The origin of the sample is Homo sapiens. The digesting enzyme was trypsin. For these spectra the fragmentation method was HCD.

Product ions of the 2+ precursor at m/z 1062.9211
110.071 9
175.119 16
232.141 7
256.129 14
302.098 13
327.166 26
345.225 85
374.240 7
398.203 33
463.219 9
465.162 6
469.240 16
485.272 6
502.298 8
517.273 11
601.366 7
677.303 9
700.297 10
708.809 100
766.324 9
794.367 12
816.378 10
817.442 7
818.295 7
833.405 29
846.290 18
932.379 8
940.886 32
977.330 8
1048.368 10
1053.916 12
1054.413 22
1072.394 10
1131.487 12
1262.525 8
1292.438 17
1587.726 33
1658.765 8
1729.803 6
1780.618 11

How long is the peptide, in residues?
18 residues long.

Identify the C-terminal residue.
Arginine, R.

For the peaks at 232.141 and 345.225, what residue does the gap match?
A residue mass of 113.084, that of leucine or isoleucine (L/I), matches the observed gap of 113.084.

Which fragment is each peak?
mz,ion
175.119,y1
232.141,y2
345.225,y3
517.273,y5
833.405,y7
708.809,y12^2
766.324,y13^2
940.886,y16^2
1292.438,b11
1780.618,b15
816.378,y7-NH3
1131.487,y10-NH3
1262.525,y11-NH3
700.297,y12-NH3^2
932.379,y16-NH3^2
1053.916,parent-H2O^2
1054.413,parent-NH3^2
465.162,internal GYED
110.071,immonium H

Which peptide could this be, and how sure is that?
(+43.01)-SNGYEDHMAEDC(+57.02)RGDIGR, probable

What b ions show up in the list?
b11 and b15.

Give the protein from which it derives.
ELAV-like protein 1 (ELAVL1, Q15717), residues 2 to 19.

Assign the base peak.
m/z 708.809, ion y12^2, the last 12 residues (HMAEDCRGDIGR), charge 2+.